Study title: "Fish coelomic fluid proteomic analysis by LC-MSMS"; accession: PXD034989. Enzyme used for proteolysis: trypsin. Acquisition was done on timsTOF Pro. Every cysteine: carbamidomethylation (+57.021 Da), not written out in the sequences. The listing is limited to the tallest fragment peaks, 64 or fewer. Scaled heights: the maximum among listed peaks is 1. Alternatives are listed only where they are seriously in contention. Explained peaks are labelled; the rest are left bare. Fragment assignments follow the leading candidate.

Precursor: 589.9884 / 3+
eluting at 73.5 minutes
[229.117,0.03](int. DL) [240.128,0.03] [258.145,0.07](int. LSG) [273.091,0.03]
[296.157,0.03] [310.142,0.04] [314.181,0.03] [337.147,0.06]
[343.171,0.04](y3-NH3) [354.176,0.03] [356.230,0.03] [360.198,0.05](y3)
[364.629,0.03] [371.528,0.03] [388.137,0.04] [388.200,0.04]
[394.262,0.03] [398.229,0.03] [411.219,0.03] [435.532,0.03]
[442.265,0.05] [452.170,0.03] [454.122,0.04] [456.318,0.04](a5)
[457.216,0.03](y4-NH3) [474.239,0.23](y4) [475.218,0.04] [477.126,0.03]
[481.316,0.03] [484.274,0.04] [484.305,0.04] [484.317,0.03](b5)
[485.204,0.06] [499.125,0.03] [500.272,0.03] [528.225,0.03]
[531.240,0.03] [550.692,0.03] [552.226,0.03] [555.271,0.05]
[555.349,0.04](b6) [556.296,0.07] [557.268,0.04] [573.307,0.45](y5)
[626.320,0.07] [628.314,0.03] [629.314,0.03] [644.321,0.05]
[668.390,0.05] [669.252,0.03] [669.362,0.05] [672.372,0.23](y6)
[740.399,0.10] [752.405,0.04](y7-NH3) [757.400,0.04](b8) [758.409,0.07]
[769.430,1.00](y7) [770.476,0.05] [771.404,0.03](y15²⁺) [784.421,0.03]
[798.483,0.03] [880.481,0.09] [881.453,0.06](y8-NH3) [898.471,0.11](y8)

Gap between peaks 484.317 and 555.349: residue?
Difference 71.032, in line with alanine (A) (residue mass 71.037).

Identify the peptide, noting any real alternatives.
ILSGLASDLEPVVNNAR (prob. 99%)

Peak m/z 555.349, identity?
The identity of the m/z 555.349 peak is b6: the first 6 residues (ILSGLA), charge 1+.

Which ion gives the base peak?
Identity of m/z 769.430: y7 - the last 7 residues (PVVNNAR), charge 1+.

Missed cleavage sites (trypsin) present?
None present.

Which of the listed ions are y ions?
y3, y4, y5, y6, y7, y8 and y15.